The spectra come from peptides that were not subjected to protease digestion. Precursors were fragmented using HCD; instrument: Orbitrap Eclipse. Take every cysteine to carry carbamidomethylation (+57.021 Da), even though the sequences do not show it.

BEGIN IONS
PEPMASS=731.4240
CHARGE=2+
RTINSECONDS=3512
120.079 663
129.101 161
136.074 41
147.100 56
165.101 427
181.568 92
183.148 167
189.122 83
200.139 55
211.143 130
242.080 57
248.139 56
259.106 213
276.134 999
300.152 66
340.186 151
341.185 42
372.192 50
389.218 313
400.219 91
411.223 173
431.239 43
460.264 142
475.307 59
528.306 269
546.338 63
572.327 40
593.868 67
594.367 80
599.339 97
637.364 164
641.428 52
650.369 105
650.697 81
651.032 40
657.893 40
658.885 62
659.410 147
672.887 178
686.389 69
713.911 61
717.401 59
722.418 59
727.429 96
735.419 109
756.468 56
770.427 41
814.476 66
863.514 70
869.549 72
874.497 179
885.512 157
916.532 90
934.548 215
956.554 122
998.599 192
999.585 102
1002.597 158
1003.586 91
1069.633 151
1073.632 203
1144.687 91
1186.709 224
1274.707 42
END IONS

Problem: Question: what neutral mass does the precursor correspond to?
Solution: It is 1460.833 Da, since (m/z − 1.00728) × 2 gives that value.

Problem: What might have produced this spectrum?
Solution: FQLAKFKAPLEAV - very strong

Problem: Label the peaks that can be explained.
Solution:
immonium F: 120.08
PL-CO internal: 183.15
y2: 189.12
AK internal: 200.14
PL internal: 211.14
a2: 248.14
b2-NH3: 259.11
b2: 276.13
y3-H2O: 300.15
PLE internal: 340.19
b3-NH3: 372.19
b3: 389.22
APLE internal: 411.22
y5: 528.31
y11^2: 593.87
y11^2 13C: 594.37
y6: 599.34
b11^2: 637.36
y12^2: 657.89
b12^2: 672.89
b6-H2O: 717.40
parent-H2O^2: 722.42
y7: 727.43
b6: 735.42
b7: 863.51
y8: 874.50
b8-H2O: 916.53
b8: 934.55
y9: 1002.60
y10: 1073.63
b10: 1144.69
y11: 1186.71

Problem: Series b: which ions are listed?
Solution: b2, b3, b6, b7, b8, b10, b11 and b12.

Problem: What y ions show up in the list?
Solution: y2, y5, y6, y7, y8, y9, y10, y11 and y12.

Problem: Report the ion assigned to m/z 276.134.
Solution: m/z 276.134, ion b2, the first 2 residues (FQ), charge 1+.